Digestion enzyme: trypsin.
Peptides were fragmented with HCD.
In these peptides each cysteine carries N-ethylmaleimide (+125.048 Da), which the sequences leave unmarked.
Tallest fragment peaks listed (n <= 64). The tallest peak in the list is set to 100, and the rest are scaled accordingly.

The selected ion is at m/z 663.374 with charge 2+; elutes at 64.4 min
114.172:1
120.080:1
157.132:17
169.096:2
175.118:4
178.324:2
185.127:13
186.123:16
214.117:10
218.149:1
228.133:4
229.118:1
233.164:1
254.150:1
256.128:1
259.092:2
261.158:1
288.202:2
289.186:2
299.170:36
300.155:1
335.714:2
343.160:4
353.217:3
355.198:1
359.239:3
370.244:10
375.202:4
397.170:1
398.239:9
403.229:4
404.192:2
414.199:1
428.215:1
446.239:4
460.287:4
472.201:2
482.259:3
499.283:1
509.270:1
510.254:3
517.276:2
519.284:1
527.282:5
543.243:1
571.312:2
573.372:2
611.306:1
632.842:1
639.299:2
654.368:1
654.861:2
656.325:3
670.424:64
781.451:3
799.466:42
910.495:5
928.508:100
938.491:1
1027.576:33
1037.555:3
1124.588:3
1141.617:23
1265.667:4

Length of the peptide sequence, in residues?
It has 12 residues.

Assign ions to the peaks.
175.118 y1 | 288.202 y2 | 359.239 y3 | 460.287 y4 | 573.372 y5 | 670.424 y6 | 335.714 y6 2+ | 799.466 y7 | 928.508 y8 | 1027.576 y9 | 1141.617 y10 | 571.312 y10 2+ | 185.127 b2 | 299.170 b3 | 398.239 b4 | 527.282 b5 | 656.325 b6 | 781.451 y7-H2O | 910.495 y8-H2O | 1124.588 y10-NH3 | 509.270 b5-H2O | 510.254 b5-NH3 | 639.299 b6-NH3 | 157.132 a2 | 370.244 a4 | 499.283 a5 | 654.368 p-H2O 2+ | 654.861 p-NH3 2+ | 186.123 internal NV-CO | 214.117 internal NV | 228.133 internal LN | 229.118 internal VE | 259.092 internal EE | 343.160 internal NVE | 472.201 internal NVEE

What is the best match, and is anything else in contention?
ALNVEEPITALR
How sure: 0.99
Runners-up: none

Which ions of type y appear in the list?
y1, y2, y3, y4, y5, y6, y7, y8, y9 and y10.

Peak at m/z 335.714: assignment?
The peak at m/z 335.714 is y6 2+: the last 6 residues (PITALR), charge 2+.

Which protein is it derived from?
28 kDa ribonucleo protein (FGENESH: predicted gene_5.186, A0A0K3CE30, Rhodotorula toruloides), residues 95 to 106.

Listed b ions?
b2, b3, b4, b5 and b6.